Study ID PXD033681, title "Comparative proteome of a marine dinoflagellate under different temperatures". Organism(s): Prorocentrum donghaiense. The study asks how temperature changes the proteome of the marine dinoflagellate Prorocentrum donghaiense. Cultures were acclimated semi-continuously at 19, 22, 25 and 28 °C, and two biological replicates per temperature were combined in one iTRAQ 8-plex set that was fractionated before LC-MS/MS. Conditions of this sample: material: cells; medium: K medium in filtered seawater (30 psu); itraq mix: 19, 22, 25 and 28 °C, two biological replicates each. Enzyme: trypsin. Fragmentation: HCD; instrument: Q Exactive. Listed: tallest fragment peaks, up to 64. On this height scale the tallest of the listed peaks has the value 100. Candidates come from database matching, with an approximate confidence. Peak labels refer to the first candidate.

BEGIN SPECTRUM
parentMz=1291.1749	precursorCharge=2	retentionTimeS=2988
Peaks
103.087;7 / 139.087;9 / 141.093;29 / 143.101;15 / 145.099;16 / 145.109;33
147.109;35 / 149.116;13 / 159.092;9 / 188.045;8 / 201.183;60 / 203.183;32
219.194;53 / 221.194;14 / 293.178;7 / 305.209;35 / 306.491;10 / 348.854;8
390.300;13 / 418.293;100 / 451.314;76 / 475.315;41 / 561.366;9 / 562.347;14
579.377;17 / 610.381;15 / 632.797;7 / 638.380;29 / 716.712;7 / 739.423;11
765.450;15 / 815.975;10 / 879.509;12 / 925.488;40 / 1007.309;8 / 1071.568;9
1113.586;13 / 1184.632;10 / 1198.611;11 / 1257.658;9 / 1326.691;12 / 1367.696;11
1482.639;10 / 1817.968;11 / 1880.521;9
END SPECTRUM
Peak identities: y1 +K[+304.2054] at 451.314, y2 +Q at 579.377, y3 +W at 765.450, y4 +N at 879.509, y6 +SF at 1113.586, y7 +A at 1184.632, b1 +[+304.2054]-L at 418.293, b2 +G at 475.315, b3 +Y at 638.380, b4 +T at 739.423, b6 +GE at 925.488, b9 +SSV at 1198.611, b10 +Q at 1326.691, y2-H2O at 561.366, y2-NH3 at 562.347, a1 at 390.300, a3 at 610.381, W immonium at 159.092, whole tag at 305.209
Call: [+304.2054]-LGYTGESSVQAASFNWQK[+304.2054]
Confidence in the match: firm
Mods: an iTRAQ 8-plex tag on the N-terminus and an iTRAQ 8-plex tag on K18
Precursor mass error: -3.1 ppm
Intensity explained: 52%
Cleavages seen: 13 of 17
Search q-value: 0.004
Order not shown by the fragments: G5-E6, S7-V9, S13-F14